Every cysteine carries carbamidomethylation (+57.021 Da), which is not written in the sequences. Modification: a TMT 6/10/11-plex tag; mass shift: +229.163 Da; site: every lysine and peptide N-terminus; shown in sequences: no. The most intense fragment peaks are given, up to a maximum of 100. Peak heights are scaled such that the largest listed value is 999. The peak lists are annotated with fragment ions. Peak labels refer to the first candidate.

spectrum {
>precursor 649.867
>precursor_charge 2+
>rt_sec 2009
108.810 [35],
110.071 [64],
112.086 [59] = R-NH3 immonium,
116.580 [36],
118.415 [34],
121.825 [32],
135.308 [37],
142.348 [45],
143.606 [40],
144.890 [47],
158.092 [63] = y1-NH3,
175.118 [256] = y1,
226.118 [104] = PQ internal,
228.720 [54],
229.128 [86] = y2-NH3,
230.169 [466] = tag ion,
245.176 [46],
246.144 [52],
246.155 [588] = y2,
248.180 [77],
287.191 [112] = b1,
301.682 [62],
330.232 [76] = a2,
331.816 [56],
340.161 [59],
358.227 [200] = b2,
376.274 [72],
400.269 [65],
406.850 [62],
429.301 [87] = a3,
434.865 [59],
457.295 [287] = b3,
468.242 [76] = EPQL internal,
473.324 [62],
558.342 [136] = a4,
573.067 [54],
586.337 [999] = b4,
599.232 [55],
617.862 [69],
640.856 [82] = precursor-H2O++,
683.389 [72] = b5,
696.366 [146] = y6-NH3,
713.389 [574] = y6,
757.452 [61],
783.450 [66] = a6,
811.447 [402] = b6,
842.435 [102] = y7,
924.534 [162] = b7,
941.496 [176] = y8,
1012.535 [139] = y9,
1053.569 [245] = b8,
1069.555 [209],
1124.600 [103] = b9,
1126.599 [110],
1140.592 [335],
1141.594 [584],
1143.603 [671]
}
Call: GAVEPQLEAR
Estimated probability: 0.99
Protein match: Calponin-homology (CH) domain-containing protein (FLNA, A0ABI7VSR4)
Protein positions: 428-437
Species: Felis catus
Neutral mass: 1297.719 Da

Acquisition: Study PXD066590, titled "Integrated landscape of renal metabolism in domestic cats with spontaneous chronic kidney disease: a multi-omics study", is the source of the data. Biological source: Felis catus. Experimental condition: material: kidney cortex. Digest: trypsin. For these measurements the instrument was Orbitrap Fusion Lumos.